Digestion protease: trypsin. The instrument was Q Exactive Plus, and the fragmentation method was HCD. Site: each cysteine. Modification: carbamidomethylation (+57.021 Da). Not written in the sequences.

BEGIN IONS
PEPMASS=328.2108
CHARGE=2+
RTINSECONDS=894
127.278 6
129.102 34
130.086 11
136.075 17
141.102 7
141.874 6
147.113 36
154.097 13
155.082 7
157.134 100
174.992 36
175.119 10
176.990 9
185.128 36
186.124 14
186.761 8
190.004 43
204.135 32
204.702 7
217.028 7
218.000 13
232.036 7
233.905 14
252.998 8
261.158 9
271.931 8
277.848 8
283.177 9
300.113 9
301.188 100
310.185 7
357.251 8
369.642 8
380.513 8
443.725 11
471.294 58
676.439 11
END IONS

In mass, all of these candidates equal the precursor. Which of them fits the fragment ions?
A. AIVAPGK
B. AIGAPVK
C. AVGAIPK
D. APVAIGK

Choice A, AIVAPGK.

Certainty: fairly high, 90%
Fragment ions: [(129.102, "y1-H2O"), (130.086, "y1-NH3"), (147.113, "y1"), (155.082, "PG internal"), (157.134, "a2"), (185.128, "b2"), (186.124, "y2-H2O"), (204.135, "y2"), (283.177, "y3-H2O"), (301.188, "y3"), (471.294, "y5")]